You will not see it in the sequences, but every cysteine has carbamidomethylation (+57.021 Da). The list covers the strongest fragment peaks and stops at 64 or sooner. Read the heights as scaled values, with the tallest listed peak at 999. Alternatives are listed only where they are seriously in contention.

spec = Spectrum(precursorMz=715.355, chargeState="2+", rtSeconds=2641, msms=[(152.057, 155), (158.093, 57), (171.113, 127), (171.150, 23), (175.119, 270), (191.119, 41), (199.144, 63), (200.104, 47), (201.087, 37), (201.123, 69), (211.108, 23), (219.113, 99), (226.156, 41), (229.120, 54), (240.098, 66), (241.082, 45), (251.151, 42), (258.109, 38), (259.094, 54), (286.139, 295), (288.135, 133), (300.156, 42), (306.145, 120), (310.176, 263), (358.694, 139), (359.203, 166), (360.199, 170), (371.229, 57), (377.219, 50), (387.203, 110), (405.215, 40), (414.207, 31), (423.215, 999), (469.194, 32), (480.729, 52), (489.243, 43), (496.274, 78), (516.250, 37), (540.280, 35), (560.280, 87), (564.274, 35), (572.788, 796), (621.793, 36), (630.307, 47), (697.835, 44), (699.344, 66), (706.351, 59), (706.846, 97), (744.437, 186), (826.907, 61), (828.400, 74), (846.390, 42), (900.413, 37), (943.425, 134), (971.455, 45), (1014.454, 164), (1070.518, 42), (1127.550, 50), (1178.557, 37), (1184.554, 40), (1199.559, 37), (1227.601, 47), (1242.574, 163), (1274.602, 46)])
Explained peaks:
423.215  y7^2
572.788  y10^2
286.139  b3
175.119  y1
360.199  y3
1014.454  y9-NH3
1242.574  y11-NH3
358.694  y6^2
943.425  y8-NH3
171.113  b2
706.846  parent-NH3^2
560.280  y5
828.400  y7-NH3
201.123  int(DL-CO)
706.351  parent-H2O^2
158.093  y1-NH3
229.120  int(DL)
480.729  y8^2
1127.550  y10-NH3
630.307  y11^2
489.243  y4
300.156  int(DLA)
1070.518  b10
1184.554  b11
201.087  int(AE)
516.250  y9^2
621.793  y11-NH3^2
564.274  y10-NH3^2
414.207  y7-H2O^2
Putative peptide: AVDLADERAENAR 99%
Modifications: none
Matched intensity: 63%
Backbone bonds with an ion: 11 of 12
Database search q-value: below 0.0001
Measured neutral mass: 1428.695 Da

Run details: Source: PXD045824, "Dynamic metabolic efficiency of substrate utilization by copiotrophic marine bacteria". Species listed for the study: Alteromonas macleodii and Ruegeria pomeroyi DSS-3. Experimental condition: strain: DSS-3; material: cells; medium: glucose + acetate. The proteins had been digested by trypsin. Recorded on Orbitrap Fusion.